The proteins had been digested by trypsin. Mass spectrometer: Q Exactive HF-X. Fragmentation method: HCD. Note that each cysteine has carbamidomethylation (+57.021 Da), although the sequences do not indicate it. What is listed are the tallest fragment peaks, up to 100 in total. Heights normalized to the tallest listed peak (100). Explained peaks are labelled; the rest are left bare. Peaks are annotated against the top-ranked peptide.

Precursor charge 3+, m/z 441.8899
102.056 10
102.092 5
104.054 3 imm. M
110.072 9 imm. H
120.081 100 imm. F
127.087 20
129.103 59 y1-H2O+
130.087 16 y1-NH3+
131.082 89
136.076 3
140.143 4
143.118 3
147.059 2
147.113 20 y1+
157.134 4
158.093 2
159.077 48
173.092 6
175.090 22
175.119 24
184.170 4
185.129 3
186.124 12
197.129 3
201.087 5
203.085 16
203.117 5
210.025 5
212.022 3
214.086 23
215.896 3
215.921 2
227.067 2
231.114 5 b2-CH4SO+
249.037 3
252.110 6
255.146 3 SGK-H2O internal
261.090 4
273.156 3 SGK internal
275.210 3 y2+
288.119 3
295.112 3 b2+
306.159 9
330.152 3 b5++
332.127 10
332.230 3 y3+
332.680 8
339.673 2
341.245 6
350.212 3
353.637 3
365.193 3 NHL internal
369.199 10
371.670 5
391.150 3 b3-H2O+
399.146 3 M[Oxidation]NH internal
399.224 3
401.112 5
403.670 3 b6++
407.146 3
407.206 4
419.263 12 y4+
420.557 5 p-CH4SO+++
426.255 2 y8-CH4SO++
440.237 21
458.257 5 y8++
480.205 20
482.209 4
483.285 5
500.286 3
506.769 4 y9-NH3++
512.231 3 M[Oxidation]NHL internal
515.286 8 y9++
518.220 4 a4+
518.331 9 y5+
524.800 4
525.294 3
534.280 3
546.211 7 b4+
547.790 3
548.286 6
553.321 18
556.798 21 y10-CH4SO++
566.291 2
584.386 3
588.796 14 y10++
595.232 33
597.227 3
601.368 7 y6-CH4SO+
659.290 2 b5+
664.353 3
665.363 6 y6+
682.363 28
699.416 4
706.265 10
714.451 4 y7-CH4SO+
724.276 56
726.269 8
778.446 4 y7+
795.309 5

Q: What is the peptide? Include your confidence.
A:
1. FM[Oxidation]NHLM[Oxidation]VSGKK | secure
Further peaks fit a co-eluting peptide: AMEIAGHR [z=2] - y1+ 175.119, b2+ 203.085, b3+ 332.127, y3+ 369.199, y4+ 440.237, y5+ 553.321, y6+ 682.363